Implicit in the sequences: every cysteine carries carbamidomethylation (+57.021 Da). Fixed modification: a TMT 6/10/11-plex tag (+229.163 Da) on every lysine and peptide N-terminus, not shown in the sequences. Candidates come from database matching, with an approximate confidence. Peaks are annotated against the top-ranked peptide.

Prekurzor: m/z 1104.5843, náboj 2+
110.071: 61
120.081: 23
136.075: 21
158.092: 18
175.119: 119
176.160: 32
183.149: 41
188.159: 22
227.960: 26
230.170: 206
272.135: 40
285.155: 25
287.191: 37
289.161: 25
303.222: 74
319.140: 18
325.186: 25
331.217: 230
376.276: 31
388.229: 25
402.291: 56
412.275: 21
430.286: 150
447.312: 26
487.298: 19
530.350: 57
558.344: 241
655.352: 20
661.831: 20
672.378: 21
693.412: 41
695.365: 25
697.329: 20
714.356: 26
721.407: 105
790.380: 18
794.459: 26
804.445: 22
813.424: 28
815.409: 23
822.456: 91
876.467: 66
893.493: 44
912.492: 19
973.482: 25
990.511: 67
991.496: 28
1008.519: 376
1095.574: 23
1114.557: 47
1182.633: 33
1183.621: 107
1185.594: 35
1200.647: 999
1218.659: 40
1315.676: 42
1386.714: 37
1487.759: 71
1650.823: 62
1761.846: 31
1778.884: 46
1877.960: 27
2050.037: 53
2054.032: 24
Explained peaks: y(1) +R at 175.119, y(2) +N at 289.161, y(3) +V at 388.229, y(4) +V at 487.298, y(6) +NA at 672.378, y(8) +GF at 876.467, y(9) +N at 990.511, y(11) +PI at 1200.647, y(12) +D at 1315.676, y(13) +A at 1386.714, y(14) +T at 1487.759, y(16) +QY at 1778.884, y(17) +V at 1877.960, b(1) +T at 331.217, b(2) +V at 430.286, b(3) +Q at 558.344, b(4) +Y at 721.407, b(5) +T at 822.456, b(6) +A at 893.493, b(7) +D at 1008.519, b(9) +PI at 1218.659, b(13) at 1650.823, y(1)-NH3 at 158.092, y(2)-NH3 at 272.135, y(6)-NH3 at 655.352, y(9)-NH3 at 973.482, y(11)-NH3 at 1183.621, y(16)-NH3 at 1761.846, b(2)-H2O at 412.275, b(5)-H2O at 804.445, b(7)-NH3 at 991.496, a(1) at 303.222, a(2) at 402.291, a(3) at 530.350, a(4) at 693.412, a(5) at 794.459, parent-H2O^2+ at 1095.574, int. ING at 285.155, int. NGF at 319.140, int. PIN at 325.186, imm F at 120.081, imm Y at 136.075, tag ion at 230.170
Likeliest peptide: TVQYTADPINGFNAVVNR
Estimated probability: 0.99
Modified residues: only the fixed ones
Calculated mass: 2207.1538 Da
Mass error: +0.1 ppm
Share of listed intensity explained: 85%
Bond coverage: 15 of 17
Order taken from the database: P8-I9, G11-F12

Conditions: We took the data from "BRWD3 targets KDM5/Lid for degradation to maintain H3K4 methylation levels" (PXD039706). In terms of species, the sample is from Drosophila melanogaster. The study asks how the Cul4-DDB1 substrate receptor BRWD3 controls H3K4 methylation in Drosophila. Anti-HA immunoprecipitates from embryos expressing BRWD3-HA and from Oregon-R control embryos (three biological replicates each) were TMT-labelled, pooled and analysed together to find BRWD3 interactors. The sample: material: embryos; time: 18-24 h after egg laying; extract: anti-HA immunoprecipitation; mixed conditions: BRWD3-HA IP and Oregon-R control IP, 3 replicates each. The digestion used trypsin. Acquisition: HCD on Orbitrap Fusion.